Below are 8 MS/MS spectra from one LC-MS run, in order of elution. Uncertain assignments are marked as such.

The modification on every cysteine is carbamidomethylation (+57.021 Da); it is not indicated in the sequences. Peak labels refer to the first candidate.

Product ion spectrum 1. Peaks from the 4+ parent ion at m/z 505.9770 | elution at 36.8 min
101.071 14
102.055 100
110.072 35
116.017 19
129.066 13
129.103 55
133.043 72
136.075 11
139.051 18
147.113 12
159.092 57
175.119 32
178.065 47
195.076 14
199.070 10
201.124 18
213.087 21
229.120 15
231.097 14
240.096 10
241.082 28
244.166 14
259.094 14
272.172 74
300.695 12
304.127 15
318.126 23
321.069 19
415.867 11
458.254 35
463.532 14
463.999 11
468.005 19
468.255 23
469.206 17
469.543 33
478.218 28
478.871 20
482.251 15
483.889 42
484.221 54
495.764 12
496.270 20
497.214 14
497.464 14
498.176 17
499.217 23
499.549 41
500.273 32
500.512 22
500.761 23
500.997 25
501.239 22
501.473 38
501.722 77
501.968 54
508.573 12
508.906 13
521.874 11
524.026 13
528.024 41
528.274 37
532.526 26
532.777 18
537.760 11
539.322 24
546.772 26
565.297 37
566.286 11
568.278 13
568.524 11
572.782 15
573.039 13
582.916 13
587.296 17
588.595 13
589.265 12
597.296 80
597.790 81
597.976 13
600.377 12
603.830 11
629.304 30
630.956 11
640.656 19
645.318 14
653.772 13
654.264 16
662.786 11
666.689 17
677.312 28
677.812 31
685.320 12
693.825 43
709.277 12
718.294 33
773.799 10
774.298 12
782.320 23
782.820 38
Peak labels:
ion	m/z
a1	101.071
immonium E	102.055
immonium H	110.072
immonium W	159.092
y1	175.119
b2-H2O	240.096
b2-NH3	241.082
y2	272.172
b5 2+	318.126
y3	458.254
y7-H2O 2+	478.218
b11 3+	478.871
precursor-H2O 4+	501.473
precursor-NH3 4+	501.722
y11 3+	508.573
y11 3+ M+1	508.906
y4	587.296
y13 3+	588.595
y9 2+	629.304
b10 2+	653.772
y10 2+	693.825
b12 2+	782.320
b12 2+ M+1	782.820
Best hit: QEE[-18.0106]EHEQREEQEWPR
P(correct): 40%
Could also be: QEEE[-18.0106]HEQREEQEWPR (prob. 40%); QE[-18.0106]EEHEQREEQEWPR (prob. 10%); none of these (prob. 10%)
Localization is not certain.

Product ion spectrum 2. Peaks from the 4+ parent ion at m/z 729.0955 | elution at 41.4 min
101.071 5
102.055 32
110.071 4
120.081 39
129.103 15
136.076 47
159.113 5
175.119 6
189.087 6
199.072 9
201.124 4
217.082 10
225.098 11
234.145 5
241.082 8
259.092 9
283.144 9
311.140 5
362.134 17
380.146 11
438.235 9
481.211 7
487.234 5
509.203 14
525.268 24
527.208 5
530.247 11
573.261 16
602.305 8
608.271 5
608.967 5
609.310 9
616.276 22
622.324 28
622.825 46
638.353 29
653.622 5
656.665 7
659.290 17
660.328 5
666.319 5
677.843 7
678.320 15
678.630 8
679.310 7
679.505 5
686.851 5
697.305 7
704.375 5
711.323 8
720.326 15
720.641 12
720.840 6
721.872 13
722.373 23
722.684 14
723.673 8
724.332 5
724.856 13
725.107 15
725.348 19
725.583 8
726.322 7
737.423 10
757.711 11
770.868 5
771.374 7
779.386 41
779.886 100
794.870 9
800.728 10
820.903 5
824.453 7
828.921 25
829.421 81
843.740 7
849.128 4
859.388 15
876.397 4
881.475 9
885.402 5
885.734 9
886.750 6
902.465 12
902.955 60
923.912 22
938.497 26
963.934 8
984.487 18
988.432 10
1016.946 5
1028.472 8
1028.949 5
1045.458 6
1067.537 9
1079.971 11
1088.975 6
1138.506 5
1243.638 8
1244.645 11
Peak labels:
ion	m/z
immonium Q	101.071
immonium E	102.055
immonium H	110.071
immonium F	120.081
y1-H2O	129.103
b2	225.098
y2	234.145
y4	438.235
b13 3+	487.234
y5	525.268
b14 3+	530.247
b15 3+	573.261
b16 3+	616.276
y6	638.353
b17 3+	659.290
b19 3+	697.305
b20 3+	726.322
y7	737.423
b14 2+	794.870
y8	824.453
b15 2+	859.388
y9	881.475
b16 2+	923.912
y10	938.497
b17 2+	988.432
b18 2+	1016.946
b19 2+	1045.458
y11	1067.537
b20-H2O 2+	1079.971
b20 2+	1088.975
b21 2+	1138.506
Best hit: SHGGRKQGQHQ[+0.9840]QEEEEEGGSVLSGFSK
P(correct): 25%
Could also be: SHGGRKQGQHQQ[+0.9840]EEEEEGGSVLSGFSK (prob. 25%); SHGGRKQ[+0.9840]GQHQQEEEEEGGSVLSGFSK (prob. 20%); SHGGRKQGQ[+0.9840]HQQEEEEEGGSVLSGFSK (prob. 20%)
Localization is not certain.

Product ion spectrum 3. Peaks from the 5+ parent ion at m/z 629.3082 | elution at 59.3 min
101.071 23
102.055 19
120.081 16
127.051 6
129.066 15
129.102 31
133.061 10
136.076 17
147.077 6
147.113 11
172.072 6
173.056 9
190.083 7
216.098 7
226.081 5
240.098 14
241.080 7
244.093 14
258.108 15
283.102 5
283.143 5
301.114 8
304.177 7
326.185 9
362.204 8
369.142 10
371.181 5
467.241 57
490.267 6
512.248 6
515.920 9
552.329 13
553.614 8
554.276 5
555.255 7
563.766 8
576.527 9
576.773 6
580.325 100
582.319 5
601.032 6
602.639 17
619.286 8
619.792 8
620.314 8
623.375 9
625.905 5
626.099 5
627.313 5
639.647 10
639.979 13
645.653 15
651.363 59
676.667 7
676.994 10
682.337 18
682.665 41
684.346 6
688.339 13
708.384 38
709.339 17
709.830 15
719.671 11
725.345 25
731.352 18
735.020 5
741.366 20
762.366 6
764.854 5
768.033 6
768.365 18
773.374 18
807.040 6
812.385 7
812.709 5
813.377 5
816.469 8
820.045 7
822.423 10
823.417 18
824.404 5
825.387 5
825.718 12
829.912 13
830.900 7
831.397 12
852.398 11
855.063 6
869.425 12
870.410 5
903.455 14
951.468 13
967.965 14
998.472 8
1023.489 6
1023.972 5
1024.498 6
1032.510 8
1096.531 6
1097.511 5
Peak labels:
ion	m/z
immonium Q	101.071
immonium E	102.055
immonium F	120.081
internal-AG	129.066
y1-H2O	129.102
immonium Y	136.076
y1	147.113
internal-GN[+0.9840]	173.056
internal-QS	216.098
internal-QE-H2O	240.098
internal-N[+0.9840]Q	244.093
internal-QE	258.108
internal-GN[+0.9840]Q	301.114
b2	304.177
b5 2+	326.185
y3	362.204
y7 2+	371.181
b3	467.241
y4	490.267
y13 3+	515.920
a4	552.329
y14 3+	553.614
y10-NH3 2+	555.255
y10 2+	563.766
b4	580.325
y15 3+	602.639
y11-NH3 2+	619.286
y11-NH3 2+ M+1	619.792
precursor-NH3 5+	625.905
y5	627.313
y16 3+	645.653
b5	651.363
y6	684.346
y17 3+	688.339
b6	708.384
y12 2+	709.339
y18 3+	731.352
y7	741.366
y13-NH3 2+	764.854
y13 2+	773.374
y20 3+	812.385
b7	823.417
y14 2+	829.912
y21 3+	831.397
y8-NH3	852.398
y22 3+	855.063
y8	869.425
y15 2+	903.455
b8	951.468
y16 2+	967.965
y9	998.472
y17-NH3 2+	1023.489
y18 2+	1096.531
Best hit: RFYLAGN[+0.9840]QEQEFLKYQQEQGGHQSQK
P(correct): 80%
Could also be: RFYLAGNQ[+0.9840]EQEFLKYQQEQGGHQSQK (prob. 15%)
Localization is not certain.

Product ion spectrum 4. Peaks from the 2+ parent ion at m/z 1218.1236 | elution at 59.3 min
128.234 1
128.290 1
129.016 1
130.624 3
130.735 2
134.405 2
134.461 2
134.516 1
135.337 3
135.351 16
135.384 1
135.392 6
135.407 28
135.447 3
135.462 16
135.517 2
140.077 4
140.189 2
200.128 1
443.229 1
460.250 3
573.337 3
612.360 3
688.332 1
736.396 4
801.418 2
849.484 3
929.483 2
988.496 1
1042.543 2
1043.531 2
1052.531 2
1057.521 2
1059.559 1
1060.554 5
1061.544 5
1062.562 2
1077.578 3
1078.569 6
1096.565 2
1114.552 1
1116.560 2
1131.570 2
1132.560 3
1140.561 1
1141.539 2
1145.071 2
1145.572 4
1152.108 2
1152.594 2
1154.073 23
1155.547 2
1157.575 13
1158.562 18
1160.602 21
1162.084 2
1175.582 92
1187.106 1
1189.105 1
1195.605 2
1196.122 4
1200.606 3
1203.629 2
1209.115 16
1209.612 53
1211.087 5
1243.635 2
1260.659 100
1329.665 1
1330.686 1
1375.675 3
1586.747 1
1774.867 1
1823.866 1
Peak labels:
ion	m/z
y4-NH3	443.229
y4	460.250
y5	573.337
b5	612.360
y6	736.396
y7	849.484
b17 2+	988.496
b9-H2O	1042.543
b9-NH3	1043.531
b18 2+	1052.531
y18-H2O 2+	1059.559
b9	1060.554
b19 2+	1116.560
b20 2+	1145.071
b20 2+ M+1	1145.572
y20-NH3 2+	1152.108
b10-H2O	1157.575
b10-NH3	1158.562
y20 2+	1160.602
b10	1175.582
y10	1203.629
precursor-H2O 2+	1209.115
precursor-NH3 2+	1209.612
y11-NH3	1243.635
y11	1260.659
b12	1329.665
y12	1375.675
b14	1586.747
y16	1823.866
Best hit: N[+0.9840]ALRRPSYTN[+0.9840]GPQEIYIQQGK
P(correct): 99%
Could also be: nothing close
Monoisotopic mass: 2434.2241 Da
Error: +3.5 ppm
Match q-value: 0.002

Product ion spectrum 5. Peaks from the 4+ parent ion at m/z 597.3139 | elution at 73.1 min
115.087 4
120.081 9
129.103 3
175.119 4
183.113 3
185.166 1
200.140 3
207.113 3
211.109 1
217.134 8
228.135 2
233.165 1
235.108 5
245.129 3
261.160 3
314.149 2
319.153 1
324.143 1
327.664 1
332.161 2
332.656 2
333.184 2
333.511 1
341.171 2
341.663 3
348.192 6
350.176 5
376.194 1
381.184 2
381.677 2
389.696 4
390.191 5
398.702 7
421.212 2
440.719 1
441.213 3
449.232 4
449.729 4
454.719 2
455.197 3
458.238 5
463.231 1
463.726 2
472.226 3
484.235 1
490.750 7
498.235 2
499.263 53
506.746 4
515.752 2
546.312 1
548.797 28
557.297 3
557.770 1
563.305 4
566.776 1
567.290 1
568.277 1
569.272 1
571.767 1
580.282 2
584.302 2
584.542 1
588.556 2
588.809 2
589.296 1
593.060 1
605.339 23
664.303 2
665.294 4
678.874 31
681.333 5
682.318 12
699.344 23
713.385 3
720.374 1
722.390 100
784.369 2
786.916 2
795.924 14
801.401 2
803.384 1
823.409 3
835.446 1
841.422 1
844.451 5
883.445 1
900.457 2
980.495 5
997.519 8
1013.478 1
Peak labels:
ion	m/z
immonium F	120.081
y1	175.119
a2	200.140
internal-FS-CO	207.113
b2-NH3	211.109
internal-PF-CO	217.134
b2	228.135
internal-FL-CO	233.165
internal-FS	235.108
internal-PF	245.129
internal-FL	261.160
internal-PFS-H2O	314.149
internal-PFS	332.161
b6-H2O 2+	341.171
b6-NH3 2+	341.663
internal-SFL	348.192
b6 2+	350.176
b7-H2O 2+	389.696
b7-NH3 2+	390.191
b7 2+	398.702
b8-H2O 2+	463.231
b8-NH3 2+	463.726
y8-NH3 2+	490.750
y8 2+	499.263
b9-H2O 2+	506.746
b9 2+	515.752
y4	546.312
y9 2+	548.797
y14 3+	563.305
b5-H2O	567.290
b5-NH3	568.277
b10-H2O 2+	580.282
precursor-NH3 4+	593.060
y10 2+	605.339
y11 2+	678.874
b6-H2O	681.333
b6-NH3	682.318
b6	699.344
y12-H2O 2+	713.385
y18 3+	720.374
y12 2+	722.390
y13-H2O 2+	786.916
y13 2+	795.924
y14-H2O 2+	835.446
y14 2+	844.451
y7-NH3	883.445
y8-NH3	980.495
y8	997.519
b9-NH3	1013.478
Best hit: QVKN[+0.9840]NNPFSFLVPPQESQRR
P(correct): 55%
Could also be: QVKNN[+0.9840]NPFSFLVPPQESQRR (prob. 35%); QVKNNN[+0.9840]PFSFLVPPQESQRR (prob. 10%)
Localization is not certain.

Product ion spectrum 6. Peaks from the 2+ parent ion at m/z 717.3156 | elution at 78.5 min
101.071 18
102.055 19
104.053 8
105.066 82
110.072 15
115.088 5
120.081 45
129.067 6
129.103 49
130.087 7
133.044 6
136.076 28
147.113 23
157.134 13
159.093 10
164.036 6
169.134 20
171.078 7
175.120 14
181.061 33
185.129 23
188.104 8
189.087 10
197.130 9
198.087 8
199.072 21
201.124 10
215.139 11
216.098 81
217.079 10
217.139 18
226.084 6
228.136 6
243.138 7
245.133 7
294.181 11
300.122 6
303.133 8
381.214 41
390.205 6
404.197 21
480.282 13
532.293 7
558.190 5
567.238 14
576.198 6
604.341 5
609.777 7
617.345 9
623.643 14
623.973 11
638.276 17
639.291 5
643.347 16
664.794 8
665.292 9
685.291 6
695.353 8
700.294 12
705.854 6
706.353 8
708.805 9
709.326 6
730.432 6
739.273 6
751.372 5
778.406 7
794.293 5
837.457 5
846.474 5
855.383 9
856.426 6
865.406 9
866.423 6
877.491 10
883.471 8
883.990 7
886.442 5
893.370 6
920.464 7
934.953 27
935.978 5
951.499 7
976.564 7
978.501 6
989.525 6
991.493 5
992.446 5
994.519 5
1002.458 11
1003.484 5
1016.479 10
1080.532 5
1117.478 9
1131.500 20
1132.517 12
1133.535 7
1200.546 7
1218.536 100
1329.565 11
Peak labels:
ion	m/z
immonium Q	101.071
immonium E	102.055
immonium F	120.081
y1-H2O	129.103
y1-NH3	130.087
immonium Y	136.076
y1	147.113
a2	188.104
b2-H2O	198.087
b2-NH3	199.072
b2	216.098
y2	294.181
b3	303.133
y3	381.214
y4	480.282
y10 2+	609.777
y5	643.347
y11-H2O 2+	664.794
y11-NH3 2+	665.292
precursor-NH3 2+	708.805
y8	1016.479
y9	1131.500
y10	1218.536
y11-NH3	1329.565
Best hit: SQSDN[-17.0265]FEYVSFK
P(correct): 70%
Could also be: none of these (prob. 30%)

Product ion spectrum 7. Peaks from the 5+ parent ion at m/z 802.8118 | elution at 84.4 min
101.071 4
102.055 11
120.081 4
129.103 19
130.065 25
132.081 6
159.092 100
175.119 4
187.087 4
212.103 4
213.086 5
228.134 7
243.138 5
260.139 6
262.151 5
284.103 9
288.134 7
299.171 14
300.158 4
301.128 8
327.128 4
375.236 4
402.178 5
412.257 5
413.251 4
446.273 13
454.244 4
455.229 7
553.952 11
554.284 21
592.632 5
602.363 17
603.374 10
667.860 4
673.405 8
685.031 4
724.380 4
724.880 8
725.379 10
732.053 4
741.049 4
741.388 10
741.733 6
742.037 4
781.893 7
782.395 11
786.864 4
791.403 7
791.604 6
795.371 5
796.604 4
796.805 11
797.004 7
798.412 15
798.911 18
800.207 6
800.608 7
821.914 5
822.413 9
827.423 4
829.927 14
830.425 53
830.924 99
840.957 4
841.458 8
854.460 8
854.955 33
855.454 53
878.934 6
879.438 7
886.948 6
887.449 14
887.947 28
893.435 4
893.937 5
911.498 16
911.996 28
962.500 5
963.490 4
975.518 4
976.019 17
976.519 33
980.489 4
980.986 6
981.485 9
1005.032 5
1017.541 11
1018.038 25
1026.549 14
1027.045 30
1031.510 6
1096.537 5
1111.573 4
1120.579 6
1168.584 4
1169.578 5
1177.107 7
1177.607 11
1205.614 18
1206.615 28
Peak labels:
ion	m/z
immonium Q	101.071
immonium E	102.055
immonium F	120.081
immonium W	159.092
y1	175.119
b2	228.134
y2	262.151
b3	299.171
y3	375.236
internal-TWN	402.178
b4	412.257
y4	446.273
internal-PNNK	454.244
y6	602.363
b12-H2O 2+	667.860
y7	673.405
y13 2+	724.380
b13 2+	741.388
b15 2+	798.412
b15 2+ M+1	798.911
y15 2+	829.927
b16 2+	854.955
b16 2+ M+1	855.454
y16 2+	886.948
b17 2+	911.498
b17 2+ M+1	911.996
b18 2+	976.019
b18 2+ M+1	976.519
b19-H2O 2+	1017.541
b19-H2O 2+ M+1	1018.038
b19 2+	1026.549
b19 2+ M+1	1027.045
y11	1205.614
Best hit: LNALKPDN[+0.9840]RIESEGGLIETWNPNNKPFQCAGVALSR
P(correct): 95%
Could also be: nothing close
Monoisotopic mass: 4009.0116 Da
Error: +2.7 ppm

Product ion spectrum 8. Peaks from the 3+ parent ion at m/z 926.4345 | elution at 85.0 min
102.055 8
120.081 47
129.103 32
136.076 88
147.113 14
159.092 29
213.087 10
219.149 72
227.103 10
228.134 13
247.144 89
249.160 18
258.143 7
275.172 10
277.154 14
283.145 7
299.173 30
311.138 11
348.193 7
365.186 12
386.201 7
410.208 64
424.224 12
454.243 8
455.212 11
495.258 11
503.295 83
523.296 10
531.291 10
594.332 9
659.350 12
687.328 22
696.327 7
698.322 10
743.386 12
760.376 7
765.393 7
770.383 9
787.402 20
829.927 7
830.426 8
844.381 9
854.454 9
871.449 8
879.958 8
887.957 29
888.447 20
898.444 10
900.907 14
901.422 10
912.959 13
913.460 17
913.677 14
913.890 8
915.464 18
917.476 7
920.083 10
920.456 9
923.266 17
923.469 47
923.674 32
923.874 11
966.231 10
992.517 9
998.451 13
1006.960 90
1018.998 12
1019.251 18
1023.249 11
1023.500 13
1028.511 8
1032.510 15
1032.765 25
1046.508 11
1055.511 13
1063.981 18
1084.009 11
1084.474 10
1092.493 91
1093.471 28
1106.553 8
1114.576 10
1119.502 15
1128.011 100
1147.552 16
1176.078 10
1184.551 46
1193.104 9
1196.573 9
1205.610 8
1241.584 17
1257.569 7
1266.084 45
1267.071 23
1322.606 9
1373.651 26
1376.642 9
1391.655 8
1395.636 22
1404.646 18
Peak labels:
ion	m/z
immonium E	102.055
immonium F	120.081
y1-H2O	129.103
immonium Y	136.076
y1	147.113
internal-PD	213.087
a2	219.149
internal-PE	227.103
b2	247.144
internal-YL-CO	249.160
y2-NH3	258.143
y2	275.172
internal-YL	277.154
internal-FY-CO	283.145
internal-FY	311.138
internal-YLA	348.193
y3-NH3	386.201
b3	410.208
internal-FYL	424.224
internal-FYLA	495.258
b4	523.296
y4	531.291
b5	594.332
y5	659.350
y11 2+	687.328
b7	765.393
y6-NH3	770.383
y6	787.402
y13 2+	844.381
y7-NH3	898.444
y14 2+	900.907
y7	915.464
y16-NH3 2+	998.451
y16 2+	1006.960
y8	1046.508
y17 2+	1063.981
y18 2+	1092.493
y19-NH3 2+	1119.502
y19 2+	1128.011
y9	1147.552
y20 2+	1184.551
b11	1241.584
y21-NH3 2+	1257.569
y21 2+	1266.084
y11	1373.651
b12	1404.646
Best hit: VFYLAGNPDIEYPETMQQQQQQK plus a sodium ion in place of a proton (+21.982 Da), site not determined
P(correct): 90%
Could also be: nothing close

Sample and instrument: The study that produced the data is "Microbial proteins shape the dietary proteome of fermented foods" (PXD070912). Metaproteomic survey of 17 fermented foods, each analysed in triplicate, to measure how much microbial protein contributes to the food proteome. This subset holds three tempeh runs. The peptides result from digestion with trypsin. Fragment spectra were generated by HCD and measured on Orbitrap Exploris 480.